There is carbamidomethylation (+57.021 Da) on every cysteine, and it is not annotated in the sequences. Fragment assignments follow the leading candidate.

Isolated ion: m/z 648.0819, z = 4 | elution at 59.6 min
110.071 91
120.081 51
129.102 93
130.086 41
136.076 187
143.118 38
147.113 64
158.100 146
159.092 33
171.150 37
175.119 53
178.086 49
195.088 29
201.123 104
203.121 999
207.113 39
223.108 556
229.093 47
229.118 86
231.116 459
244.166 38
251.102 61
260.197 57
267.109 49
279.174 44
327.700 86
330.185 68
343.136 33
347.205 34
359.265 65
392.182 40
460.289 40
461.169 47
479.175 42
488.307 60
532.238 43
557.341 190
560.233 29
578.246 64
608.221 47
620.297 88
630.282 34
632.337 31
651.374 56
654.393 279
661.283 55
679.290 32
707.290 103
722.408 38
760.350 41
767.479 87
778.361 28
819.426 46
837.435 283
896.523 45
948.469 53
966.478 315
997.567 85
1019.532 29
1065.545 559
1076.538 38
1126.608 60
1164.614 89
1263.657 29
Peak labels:
175.12 y1
347.21 y3
460.29 y4
557.34 y5
279.17 y5++
654.39 y6
327.70 y6++
767.48 y7
896.52 y8
997.57 y9
1126.61 y10
1263.66 y11
632.34 y11++
251.10 b2
223.11 a2
343.14 int NNN
110.07 Imm-H
136.08 Imm-Y
Best candidate: SYNNNVDHLGIVHETELPPLTAR
Match probability: 99%
Elemental formula: C113H177N33O37
Calculated mass: 2588.2983 Da
Explained intensity: 29%
Backbone bonds with an ion: 11 of 22
Order not shown by the fragments: S1-Y2, N3-V12, T21-A22

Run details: Sample species: Homo sapiens. Experimental condition: clinical group: histologically normal; time: adult; material: testis; extract: basic reversed-phase peptide fractionation; method: basic reversed-phase fractionation, LTQ Orbitrap Elite; fraction: 10. The proteins underwent trypsin digestion. Method used for fragmentation: HCD.